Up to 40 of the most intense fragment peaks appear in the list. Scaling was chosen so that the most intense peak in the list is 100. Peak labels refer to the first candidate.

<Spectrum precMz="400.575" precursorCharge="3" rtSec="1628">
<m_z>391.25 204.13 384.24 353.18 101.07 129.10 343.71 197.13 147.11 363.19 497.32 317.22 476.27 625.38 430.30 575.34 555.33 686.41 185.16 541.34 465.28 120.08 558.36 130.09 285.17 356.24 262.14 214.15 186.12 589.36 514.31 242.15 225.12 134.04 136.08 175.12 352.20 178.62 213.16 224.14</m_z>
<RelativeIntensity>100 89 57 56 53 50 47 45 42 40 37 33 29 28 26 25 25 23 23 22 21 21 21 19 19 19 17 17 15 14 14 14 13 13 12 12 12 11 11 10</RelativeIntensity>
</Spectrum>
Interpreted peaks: 101.07 (imm Q), 129.10 (y1-H2O), 130.09 (y1-NH3), 147.11 (y1), 262.14 (y2), 285.17 (b2), 356.24 (a3), 363.19 (y3), 384.24 (b3), 476.27 (y4), 497.32 (b4), 575.34 (y5), 625.38 (b5)
First choice: RQVLQVITDK
Match probability: 99%
Elemental formula: C52H94N16O16 | Calculated monoisotopic mass: 1198.7034 Da | Intensity explained: 38% | Cleavages seen: 8 of 9 | From protein: Large ribosomal subunit protein bL17 (rplQ, A0A2A2UJ92) | Position in protein: 64-73 | Observed mass: 1198.703 Da | Residues whose order the peaks leave open: R1-Q2

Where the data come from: Digestion was done with trypsin. Spectra were acquired by HCD fragmentation; the instrument was Orbitrap Exploris 480.